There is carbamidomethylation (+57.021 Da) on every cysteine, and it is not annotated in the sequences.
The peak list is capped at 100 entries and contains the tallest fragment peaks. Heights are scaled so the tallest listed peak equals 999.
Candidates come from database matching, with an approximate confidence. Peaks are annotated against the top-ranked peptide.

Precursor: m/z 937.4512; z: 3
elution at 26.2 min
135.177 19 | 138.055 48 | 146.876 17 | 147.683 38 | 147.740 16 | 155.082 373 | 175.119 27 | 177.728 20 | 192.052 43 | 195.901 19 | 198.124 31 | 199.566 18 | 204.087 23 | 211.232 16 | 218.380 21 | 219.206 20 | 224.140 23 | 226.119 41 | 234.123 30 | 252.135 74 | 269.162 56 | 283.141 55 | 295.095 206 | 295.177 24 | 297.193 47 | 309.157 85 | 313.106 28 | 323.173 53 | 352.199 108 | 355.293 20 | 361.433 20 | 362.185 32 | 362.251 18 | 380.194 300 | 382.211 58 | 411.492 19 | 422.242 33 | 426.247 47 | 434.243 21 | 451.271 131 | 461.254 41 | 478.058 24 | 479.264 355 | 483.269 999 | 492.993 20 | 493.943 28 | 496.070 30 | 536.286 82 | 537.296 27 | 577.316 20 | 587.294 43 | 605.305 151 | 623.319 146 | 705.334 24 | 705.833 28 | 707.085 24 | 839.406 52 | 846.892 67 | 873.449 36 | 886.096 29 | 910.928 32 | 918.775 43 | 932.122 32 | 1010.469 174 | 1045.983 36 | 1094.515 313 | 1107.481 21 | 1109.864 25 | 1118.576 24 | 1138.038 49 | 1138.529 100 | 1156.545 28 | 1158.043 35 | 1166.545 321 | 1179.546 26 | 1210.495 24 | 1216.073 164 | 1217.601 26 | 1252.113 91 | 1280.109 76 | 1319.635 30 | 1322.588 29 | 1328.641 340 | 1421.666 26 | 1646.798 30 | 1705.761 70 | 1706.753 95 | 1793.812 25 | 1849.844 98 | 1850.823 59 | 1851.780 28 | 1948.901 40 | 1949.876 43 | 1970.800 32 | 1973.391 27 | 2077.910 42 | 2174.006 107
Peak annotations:
155.082 b_2
175.119 y_1
224.140 a_3
226.119 int PGA
234.123 b_3-H2O
252.135 b_3
283.141 int GAPG
309.157 b_4
323.173 int PPGA
352.199 a_5
362.185 b_5-H2O
380.194 b_5
382.211 int PGAVG
422.242 int PPGAV
426.247 y_4
451.271 a_6
461.254 b_6-H2O
479.264 b_6
483.269 y_5
536.286 b_7
605.305 b_8-H2O
623.319 b_8
705.334 y_15++
705.833 y_15++ 13C
839.406 y_9
846.892 y_18++
886.096 y_30+++
910.928 y_20++
1010.469 y_11
1045.983 y_23++
1094.515 y_24++
1107.481 y_12-H2O
1118.576 b_14
1138.038 y_25++
1158.043 y_26-NH3++
1166.545 y_26++
1216.073 y_27++
1280.109 y_29++
1319.635 y_30-H2O++
1328.641 y_30++
Assignment: GPPGAVGSPGVNGAPGEAGRDGNPGSDGPPGR
Assignment confidence: very strong
Modified residues: none | Formula: C115H180N40O43 | Theoretical neutral mass: 2809.3128 Da | Precursor mass error: +6.7 ppm | Cleavages seen: 16 of 31 | Species: Mus musculus | Precursor neutral mass: 2809.332 Da

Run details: Origin (species): Mus musculus. Proteins were digested with trypsin. Tandem mass spectra were obtained on Q Exactive by means of HCD fragmentation.